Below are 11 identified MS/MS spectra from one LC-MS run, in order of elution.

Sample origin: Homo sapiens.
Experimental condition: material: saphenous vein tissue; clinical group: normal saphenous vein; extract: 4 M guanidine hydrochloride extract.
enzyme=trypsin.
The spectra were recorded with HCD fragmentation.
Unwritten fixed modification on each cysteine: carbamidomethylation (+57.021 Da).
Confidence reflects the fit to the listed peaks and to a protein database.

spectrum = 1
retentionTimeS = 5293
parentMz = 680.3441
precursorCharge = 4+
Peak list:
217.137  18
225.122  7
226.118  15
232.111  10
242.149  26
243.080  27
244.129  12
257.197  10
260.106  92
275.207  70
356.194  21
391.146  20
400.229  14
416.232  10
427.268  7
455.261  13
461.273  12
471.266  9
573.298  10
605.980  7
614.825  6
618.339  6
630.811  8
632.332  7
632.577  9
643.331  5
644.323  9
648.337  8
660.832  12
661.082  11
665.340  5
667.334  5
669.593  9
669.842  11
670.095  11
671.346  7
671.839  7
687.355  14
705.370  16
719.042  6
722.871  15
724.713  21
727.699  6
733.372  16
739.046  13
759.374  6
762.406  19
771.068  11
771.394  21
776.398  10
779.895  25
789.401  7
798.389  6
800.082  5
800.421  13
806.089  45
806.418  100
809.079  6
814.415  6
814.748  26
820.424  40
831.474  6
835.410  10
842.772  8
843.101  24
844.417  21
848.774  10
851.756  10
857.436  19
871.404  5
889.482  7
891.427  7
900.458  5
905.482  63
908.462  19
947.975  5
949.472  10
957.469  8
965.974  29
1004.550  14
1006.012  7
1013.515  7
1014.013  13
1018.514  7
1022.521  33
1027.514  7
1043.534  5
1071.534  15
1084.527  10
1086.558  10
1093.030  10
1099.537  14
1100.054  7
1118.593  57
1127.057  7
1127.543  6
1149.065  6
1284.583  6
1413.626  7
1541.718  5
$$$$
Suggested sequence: MQMLK(+43.01)LDKENALDRAEQAEADKK, probability 0.95
Annotated peaks:
* 275.207 = y2
* 461.273 = y4
* 789.401 = y7
* 573.298 = y10^2+
* 630.811 = y11^2+
* 687.355 = y12^2+
* 722.871 = y13^2+
* 779.895 = y14^2+
* 844.417 = y15^2+
* 908.462 = y16^2+
* 605.980 = y16^3+
* 965.974 = y17^2+
* 644.323 = y17^3+
* 1022.521 = y18^2+
* 739.046 = y19^3+
* 820.424 = y21^3+
* 260.106 = b2
* 391.146 = b3
* 257.197 = y2-18
* 835.410 = y15-18^2+
* 957.469 = y17-17^2+
* 1014.013 = y18-17^2+
* 243.080 = b2-17
* 771.394 = b6-17
* 232.111 = a2
* 416.232 = internal MLK(+43.01)

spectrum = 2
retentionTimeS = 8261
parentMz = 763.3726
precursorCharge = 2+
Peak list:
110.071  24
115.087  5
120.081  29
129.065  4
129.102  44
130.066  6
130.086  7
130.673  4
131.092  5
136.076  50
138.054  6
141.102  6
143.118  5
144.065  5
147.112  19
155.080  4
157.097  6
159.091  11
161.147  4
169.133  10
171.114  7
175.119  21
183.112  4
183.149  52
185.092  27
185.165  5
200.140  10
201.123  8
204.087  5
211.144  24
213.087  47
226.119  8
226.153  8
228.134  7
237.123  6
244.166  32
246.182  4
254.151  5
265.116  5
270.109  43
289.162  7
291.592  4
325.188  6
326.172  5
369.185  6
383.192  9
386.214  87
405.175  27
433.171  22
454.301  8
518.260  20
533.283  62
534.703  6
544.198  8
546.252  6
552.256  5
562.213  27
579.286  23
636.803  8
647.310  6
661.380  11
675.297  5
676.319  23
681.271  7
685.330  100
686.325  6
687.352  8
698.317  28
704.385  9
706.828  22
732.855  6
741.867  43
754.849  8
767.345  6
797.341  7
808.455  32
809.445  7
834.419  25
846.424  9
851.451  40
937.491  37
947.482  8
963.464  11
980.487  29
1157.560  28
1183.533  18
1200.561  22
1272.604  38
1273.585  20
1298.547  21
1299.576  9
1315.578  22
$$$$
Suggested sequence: (+43.01)-LPDGYEFKFPNR, probability 0.99
Annotated peaks:
* 175.119 = y1
* 289.162 = y2
* 386.214 = y3
* 533.283 = y4
* 661.380 = y5
* 808.455 = y6
* 937.491 = y7
* 579.286 = y9^2+
* 1272.604 = y10
* 636.803 = y10^2+
* 685.330 = y11^2+
* 157.097 = b1
* 254.151 = b2
* 676.319 = b11^2+
* 369.185 = y3-17
* 129.102 = a1
* 226.153 = a2
* 270.109 = internal PDG
* 433.171 = internal PDGY
* 562.213 = internal PDGYE
* 120.081 = Imm-F
* 136.076 = Imm-Y

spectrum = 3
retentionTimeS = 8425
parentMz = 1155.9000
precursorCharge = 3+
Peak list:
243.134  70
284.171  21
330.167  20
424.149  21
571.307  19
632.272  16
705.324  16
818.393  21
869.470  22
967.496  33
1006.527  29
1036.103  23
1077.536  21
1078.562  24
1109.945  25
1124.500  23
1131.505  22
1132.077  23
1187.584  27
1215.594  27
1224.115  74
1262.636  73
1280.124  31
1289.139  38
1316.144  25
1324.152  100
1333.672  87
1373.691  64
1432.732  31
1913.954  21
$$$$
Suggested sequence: IESSSSQVAEGQTLDLNCLVAGQAHAQVTWHK isolated at M+1, probability 0.90
Annotated peaks:
* 284.171 = y2
* 571.307 = y4
* 869.470 = y7
* 1006.527 = y8
* 1262.636 = y11
* 1333.672 = y12
* 1432.732 = y13
* 1224.115 = y22^2+
* 1324.152 = y24^2+
* 1373.691 = y25^2+
* 243.134 = b2
* 330.167 = b3
* 818.393 = b8
* 1187.584 = y10-18
* 1215.594 = y22-17^2+
* 1280.124 = y23-17^2+

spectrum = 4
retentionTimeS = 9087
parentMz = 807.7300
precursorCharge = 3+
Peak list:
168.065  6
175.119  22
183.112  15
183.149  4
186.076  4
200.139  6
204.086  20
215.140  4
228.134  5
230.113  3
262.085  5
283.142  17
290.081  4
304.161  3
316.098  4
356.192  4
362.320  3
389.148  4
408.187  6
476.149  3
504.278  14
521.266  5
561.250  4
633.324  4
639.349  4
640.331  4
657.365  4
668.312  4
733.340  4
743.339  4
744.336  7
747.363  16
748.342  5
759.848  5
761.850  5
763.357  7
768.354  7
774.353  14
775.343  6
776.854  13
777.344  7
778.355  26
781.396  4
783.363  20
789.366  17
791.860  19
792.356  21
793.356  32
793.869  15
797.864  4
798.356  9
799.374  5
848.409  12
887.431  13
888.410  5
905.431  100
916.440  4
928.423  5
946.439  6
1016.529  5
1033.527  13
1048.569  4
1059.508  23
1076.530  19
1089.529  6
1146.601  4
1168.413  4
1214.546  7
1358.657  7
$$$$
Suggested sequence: (+43.01)-QVQSLTCEVDALKGTNESLER isolated at M+1, probability 0.90
Annotated peaks:
* 175.119 = y1
* 304.161 = y2
* 504.278 = y4
* 633.324 = y5
* 747.363 = y6
* 848.409 = y7
* 905.431 = y8
* 1033.527 = y9
* 1146.601 = y10
* 888.410 = y8-17
* 389.148 = internal CEV

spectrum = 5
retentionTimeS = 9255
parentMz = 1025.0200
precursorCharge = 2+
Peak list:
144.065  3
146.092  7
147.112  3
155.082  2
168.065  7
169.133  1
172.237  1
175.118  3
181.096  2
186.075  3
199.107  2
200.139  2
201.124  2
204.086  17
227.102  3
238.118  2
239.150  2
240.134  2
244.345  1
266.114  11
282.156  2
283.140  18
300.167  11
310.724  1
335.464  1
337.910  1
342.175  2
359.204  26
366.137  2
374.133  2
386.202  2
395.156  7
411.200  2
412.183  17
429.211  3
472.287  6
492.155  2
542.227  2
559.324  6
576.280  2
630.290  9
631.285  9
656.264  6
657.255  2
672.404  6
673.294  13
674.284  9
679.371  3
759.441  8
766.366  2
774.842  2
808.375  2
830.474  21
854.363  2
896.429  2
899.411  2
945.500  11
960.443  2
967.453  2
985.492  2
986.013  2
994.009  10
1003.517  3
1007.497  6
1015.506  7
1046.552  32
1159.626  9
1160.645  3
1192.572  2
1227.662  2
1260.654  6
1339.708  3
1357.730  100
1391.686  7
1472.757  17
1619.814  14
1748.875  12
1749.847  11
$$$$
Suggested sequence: (+43.01)-QKEFDPTITDASLSLPSR isolated at M+1, probability 0.90
Annotated peaks:
* 175.118 = y1
* 359.204 = y3
* 472.287 = y4
* 559.324 = y5
* 672.404 = y6
* 759.441 = y7
* 830.474 = y8
* 945.500 = y9
* 1046.552 = y10
* 1159.626 = y11
* 1357.730 = y13
* 679.371 = y13^2+
* 1472.757 = y14
* 1619.814 = y15
* 1748.875 = y16
* 300.167 = b2
* 429.211 = b3
* 576.280 = b4
* 342.175 = y3-17
* 1339.708 = y13-18
* 282.156 = b2-18
* 283.140 = b2-17
* 411.200 = b3-18
* 412.183 = b3-17
* 673.294 = b5-18
* 674.284 = b5-17
* 1015.506 = precursor-18^2+
* 181.096 = internal PT-18
* 199.107 = internal PT
* 201.124 = internal SL

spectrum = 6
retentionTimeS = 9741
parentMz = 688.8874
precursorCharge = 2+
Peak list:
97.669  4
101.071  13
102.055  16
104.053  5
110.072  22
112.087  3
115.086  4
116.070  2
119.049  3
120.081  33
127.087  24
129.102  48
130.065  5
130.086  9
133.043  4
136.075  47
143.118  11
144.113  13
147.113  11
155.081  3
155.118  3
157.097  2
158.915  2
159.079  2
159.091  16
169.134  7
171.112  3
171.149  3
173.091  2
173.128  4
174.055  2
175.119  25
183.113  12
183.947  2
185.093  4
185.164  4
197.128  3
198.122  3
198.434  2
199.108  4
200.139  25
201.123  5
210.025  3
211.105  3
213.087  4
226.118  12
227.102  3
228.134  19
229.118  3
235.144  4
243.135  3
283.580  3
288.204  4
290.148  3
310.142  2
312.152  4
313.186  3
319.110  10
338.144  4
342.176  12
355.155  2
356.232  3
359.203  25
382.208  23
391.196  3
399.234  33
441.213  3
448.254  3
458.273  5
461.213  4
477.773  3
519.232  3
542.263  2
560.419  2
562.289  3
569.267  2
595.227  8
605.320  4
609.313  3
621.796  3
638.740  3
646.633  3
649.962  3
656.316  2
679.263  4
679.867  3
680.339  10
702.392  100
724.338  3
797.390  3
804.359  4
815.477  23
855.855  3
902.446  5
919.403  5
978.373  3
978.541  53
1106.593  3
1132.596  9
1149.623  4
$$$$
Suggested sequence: NLK(+43.01)YLPFVPSR, probability 0.98
Annotated peaks:
* 175.119 = y1
* 359.203 = y3
* 458.273 = y4
* 702.392 = y6
* 815.477 = y7
* 978.541 = y8
* 228.134 = b2
* 399.234 = b3
* 342.176 = y3-17
* 211.105 = b2-17
* 382.208 = b3-17
* 200.139 = a2
* 157.097 = internal PS-28
* 169.134 = internal VP-28
* 185.093 = internal PS
* 197.128 = internal VP
* 448.254 = internal LK(+43.01)Y
* 112.087 = Imm-R-17
* 120.081 = Imm-F
* 136.075 = Imm-Y

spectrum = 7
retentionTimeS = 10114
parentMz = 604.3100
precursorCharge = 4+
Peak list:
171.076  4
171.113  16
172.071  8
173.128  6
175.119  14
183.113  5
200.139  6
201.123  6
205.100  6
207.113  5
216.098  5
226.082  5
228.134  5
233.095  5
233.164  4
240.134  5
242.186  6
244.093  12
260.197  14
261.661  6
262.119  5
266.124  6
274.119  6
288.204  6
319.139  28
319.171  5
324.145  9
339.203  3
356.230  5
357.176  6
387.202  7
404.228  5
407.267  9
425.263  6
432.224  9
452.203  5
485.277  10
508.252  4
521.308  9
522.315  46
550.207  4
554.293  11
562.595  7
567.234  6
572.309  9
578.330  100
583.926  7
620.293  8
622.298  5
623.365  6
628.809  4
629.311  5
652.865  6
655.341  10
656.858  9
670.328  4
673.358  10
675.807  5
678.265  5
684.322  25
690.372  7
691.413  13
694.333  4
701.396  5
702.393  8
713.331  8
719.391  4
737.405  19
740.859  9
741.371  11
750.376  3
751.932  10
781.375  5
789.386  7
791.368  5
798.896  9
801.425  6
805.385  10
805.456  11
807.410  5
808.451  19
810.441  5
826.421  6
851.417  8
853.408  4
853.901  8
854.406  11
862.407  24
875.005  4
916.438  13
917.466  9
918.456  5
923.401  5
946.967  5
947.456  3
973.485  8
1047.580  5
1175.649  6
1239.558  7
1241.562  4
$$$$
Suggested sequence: KINESTQN(+0.98)WHQLENIGNFIK, probability 0.98
Annotated peaks:
* 260.197 = y2
* 407.267 = y3
* 521.308 = y4
* 578.330 = y5
* 691.413 = y6
* 805.456 = y7
* 1047.580 = y9
* 1175.649 = y10
* 656.858 = y11^2+
* 807.410 = y13^2+
* 242.186 = b2
* 356.230 = b3
* 485.277 = b4
* 572.309 = b5
* 673.358 = b6
* 801.425 = b7
* 916.438 = b8
* 1239.558 = b10
* 620.293 = b10^2+
* 684.322 = b11^2+
* 740.859 = b12^2+
* 805.385 = b13^2+
* 862.407 = b14^2+
* 947.456 = b16^2+
* 917.466 = y8-17
* 741.371 = y12-17^2+
* 798.896 = y13-17^2+
* 339.203 = b3-17
* 554.293 = b5-18
* 655.341 = b6-18
* 675.807 = b11-17^2+
* 853.408 = b14-18^2+
* 853.901 = b14-17^2+
* 171.113 = internal IG
* 172.071 = internal GN
* 200.139 = internal IN-28
* 216.098 = internal NE-28
* 226.082 = internal NE-18
* 228.134 = internal IN
* 244.093 = internal NE
* 262.119 = internal NF
* 266.124 = internal HQ
* 319.139 = internal GNF
* 324.145 = internal WH
* 357.176 = internal INE
* 432.224 = internal IGNF
* 452.203 = internal WHQ
* 508.252 = internal HQLE
* 567.234 = internal QN(+0.98)WH
* 854.406 = b14-17^2+ isotope

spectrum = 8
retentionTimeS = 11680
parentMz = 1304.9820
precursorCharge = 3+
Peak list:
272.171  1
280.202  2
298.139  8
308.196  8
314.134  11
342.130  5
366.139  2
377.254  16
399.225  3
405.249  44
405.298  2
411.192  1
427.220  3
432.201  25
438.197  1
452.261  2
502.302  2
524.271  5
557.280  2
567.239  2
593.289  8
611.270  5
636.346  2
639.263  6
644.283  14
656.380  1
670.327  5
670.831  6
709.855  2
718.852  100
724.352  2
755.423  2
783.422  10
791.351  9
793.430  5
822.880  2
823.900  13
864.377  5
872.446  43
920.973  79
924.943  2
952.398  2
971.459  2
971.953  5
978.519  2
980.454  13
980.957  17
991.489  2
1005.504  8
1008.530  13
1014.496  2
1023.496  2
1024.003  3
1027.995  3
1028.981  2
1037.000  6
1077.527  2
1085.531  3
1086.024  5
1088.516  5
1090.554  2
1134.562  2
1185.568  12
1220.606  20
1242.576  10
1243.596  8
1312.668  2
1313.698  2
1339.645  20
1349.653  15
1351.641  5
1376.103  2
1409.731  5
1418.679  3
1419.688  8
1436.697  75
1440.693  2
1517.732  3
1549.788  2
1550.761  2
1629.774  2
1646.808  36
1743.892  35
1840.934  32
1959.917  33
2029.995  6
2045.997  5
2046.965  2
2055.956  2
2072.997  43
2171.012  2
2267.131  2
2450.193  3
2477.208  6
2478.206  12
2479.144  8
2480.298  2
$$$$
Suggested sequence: PRPTPSFPQPDEPAEPTDLPPPLPPGPPSIFPDCPR, probability 0.99
Annotated peaks:
* 272.171 = y2
* 432.201 = y3
* 644.283 = y5
* 791.351 = y6
* 1088.516 = y9
* 1185.568 = y10
* 593.289 = y10^2+
* 1242.576 = y11
* 1339.645 = y12
* 670.327 = y12^2+
* 1436.697 = y13
* 718.852 = y13^2+
* 1549.788 = y14
* 1743.892 = y16
* 872.446 = y16^2+
* 1840.934 = y17
* 920.973 = y17^2+
* 452.261 = b4
* 636.346 = b6
* 783.422 = b7
* 1008.530 = b9
* 1220.606 = b11
* 1349.653 = b12
* 1517.732 = b14
* 1646.808 = b15
* 823.900 = b15^2+
* 1959.917 = b18
* 980.454 = b18^2+
* 2072.997 = b19
* 1037.000 = b19^2+
* 1085.531 = b20^2+
* 2267.131 = b21
* 2477.208 = b23
* 314.134 = y5-17^2+
* 1418.679 = y13-18
* 1419.688 = y13-17
* 709.855 = y13-18^2+
* 2450.193 = y23-17
* 991.489 = b9-17
* 1629.774 = b15-17
* 971.459 = b18-18^2+
* 971.953 = b18-17^2+
* 2055.956 = b19-17
* 1027.995 = b19-18^2+
* 755.423 = a7
* 298.139 = internal EPA
* 308.196 = internal LPP
* 342.130 = internal PDE
* 405.249 = internal LPPP
* 427.220 = internal PTDL
* 438.197 = internal PQPD
* 502.302 = internal PPPLP
* 524.271 = internal PTDLP
* 567.239 = internal PQPDE
* 611.270 = internal PAEPTD
* 639.263 = internal PDEPAE
* 670.831 = y12^2+ isotope
* 980.957 = b18^2+ isotope
* 1086.024 = b20^2+ isotope
* 2478.206 = b23 isotope

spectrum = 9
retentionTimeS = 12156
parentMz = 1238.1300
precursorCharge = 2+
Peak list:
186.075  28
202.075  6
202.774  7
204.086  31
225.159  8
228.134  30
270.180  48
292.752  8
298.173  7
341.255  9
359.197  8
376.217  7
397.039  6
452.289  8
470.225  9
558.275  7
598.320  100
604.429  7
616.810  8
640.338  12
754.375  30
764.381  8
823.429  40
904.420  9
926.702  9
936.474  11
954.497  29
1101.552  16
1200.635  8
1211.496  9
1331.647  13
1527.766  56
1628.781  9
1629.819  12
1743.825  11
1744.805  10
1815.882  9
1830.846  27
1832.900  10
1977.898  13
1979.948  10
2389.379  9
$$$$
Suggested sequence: VGLVQFSDTPVTEFSLNTYQTK isolated at M+1, probability 0.90
Annotated peaks:
* 376.217 = y3
* 640.338 = y5
* 754.375 = y6
* 954.497 = y8
* 1101.552 = y9
* 1331.647 = y11
* 1527.766 = y13
* 764.381 = y13^2+
* 1743.825 = y15
* 1830.846 = y16
* 270.180 = b3
* 359.197 = y3-17
* 936.474 = y8-18
* 298.173 = internal TPV

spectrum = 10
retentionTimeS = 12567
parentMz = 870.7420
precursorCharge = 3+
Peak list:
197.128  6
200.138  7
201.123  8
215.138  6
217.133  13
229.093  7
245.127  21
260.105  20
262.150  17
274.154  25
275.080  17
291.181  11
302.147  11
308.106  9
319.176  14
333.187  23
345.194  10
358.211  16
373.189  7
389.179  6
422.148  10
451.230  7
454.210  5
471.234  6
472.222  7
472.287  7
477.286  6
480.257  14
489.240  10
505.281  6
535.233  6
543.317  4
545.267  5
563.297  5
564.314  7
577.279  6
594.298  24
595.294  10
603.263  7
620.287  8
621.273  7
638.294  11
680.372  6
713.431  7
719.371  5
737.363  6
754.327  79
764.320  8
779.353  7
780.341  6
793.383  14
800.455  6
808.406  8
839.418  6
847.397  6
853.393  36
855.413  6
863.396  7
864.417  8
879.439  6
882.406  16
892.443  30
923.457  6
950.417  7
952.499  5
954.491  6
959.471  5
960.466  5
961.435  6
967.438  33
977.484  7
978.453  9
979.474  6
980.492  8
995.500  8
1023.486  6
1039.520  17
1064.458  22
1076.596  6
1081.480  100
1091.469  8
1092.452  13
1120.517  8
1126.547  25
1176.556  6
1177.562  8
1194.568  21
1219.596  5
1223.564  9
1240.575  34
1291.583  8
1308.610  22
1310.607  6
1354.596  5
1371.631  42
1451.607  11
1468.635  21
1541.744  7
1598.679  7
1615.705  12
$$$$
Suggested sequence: (+43.01)-KFSTMPFLFCNINNVCNFASR, probability 0.99
Annotated peaks:
* 262.150 = y2
* 333.187 = y3
* 480.257 = y4
* 594.298 = y5
* 754.327 = y6
* 853.393 = y7
* 967.438 = y8
* 1081.480 = y9
* 1194.568 = y10
* 1308.610 = y11
* 1468.635 = y12
* 1615.705 = y13
* 319.176 = b2
* 638.294 = b5
* 882.406 = b7
* 995.500 = b8
* 245.127 = y2-17
* 950.417 = y8-17
* 1064.458 = y9-17
* 1176.556 = y10-18
* 1291.583 = y11-17
* 1451.607 = y12-17
* 1598.679 = y13-17
* 978.453 = y16-17^2+
* 302.147 = b2-17
* 389.179 = b3-17
* 489.240 = b4-18
* 620.287 = b5-18
* 621.273 = b5-17
* 977.484 = b8-18
* 291.181 = a2
* 229.093 = internal NN
* 260.105 = internal VC
* 275.080 = internal CN
* 308.106 = internal FC
* 358.211 = internal PFL
* 422.148 = internal FCN
* 505.281 = internal PFLF
* 535.233 = internal LFCN
* 779.353 = internal PFLFCN
* 1177.562 = y10-18 isotope

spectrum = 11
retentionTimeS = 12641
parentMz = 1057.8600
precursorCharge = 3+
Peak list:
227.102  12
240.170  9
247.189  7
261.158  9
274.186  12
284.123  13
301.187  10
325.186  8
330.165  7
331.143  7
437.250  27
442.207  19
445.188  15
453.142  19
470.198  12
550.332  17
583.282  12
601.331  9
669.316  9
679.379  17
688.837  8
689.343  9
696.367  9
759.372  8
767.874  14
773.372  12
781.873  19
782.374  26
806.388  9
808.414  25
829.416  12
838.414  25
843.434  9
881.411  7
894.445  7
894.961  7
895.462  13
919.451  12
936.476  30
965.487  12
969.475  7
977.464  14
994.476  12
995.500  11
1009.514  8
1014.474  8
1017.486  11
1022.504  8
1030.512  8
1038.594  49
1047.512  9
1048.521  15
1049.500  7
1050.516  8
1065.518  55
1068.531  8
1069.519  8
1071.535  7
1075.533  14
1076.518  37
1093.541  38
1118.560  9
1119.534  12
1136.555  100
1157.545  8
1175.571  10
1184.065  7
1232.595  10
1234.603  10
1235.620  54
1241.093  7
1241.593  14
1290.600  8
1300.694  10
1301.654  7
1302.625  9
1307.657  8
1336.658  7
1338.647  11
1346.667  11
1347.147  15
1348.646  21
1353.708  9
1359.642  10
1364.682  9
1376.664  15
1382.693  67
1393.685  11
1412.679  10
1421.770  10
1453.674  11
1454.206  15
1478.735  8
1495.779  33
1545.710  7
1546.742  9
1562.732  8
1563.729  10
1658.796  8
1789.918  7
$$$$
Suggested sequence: QAMLGQVHEVPEGWLIFVAEQEELYVR isolated at M+1, probability 0.90
Annotated peaks:
* 274.186 = y2
* 437.250 = y3
* 550.332 = y4
* 679.379 = y5
* 808.414 = y6
* 936.476 = y7
* 1065.518 = y8
* 1136.555 = y9
* 1235.620 = y10
* 1382.693 = y11
* 1495.779 = y12
* 331.143 = b3
* 994.476 = b9
* 1093.541 = b10
* 1376.664 = b13
* 688.837 = b13^2+
* 1562.732 = b14
* 781.873 = b14^2+
* 838.414 = b15^2+
* 894.961 = b16^2+
* 919.451 = y7-17
* 1047.512 = y8-18
* 1118.560 = y9-18
* 1119.534 = y9-17
* 1364.682 = y11-18
* 1478.735 = y12-17
* 1075.533 = b10-18
* 1076.518 = b10-17
* 1302.625 = b12-17
* 1359.642 = b13-17
* 1545.710 = b14-17
* 1658.796 = b15-17
* 829.416 = b15-18^2+
* 1009.514 = b18-17^2+
* 227.102 = internal PE
* 261.158 = internal IF
* 284.123 = internal PEG
* 583.282 = internal PEGWL
* 696.367 = internal PEGWLI
* 689.343 = b13^2+ isotope
* 782.374 = b14^2+ isotope
* 895.462 = b16^2+ isotope
* 1048.521 = y8-18 isotope
* 1563.729 = b14 isotope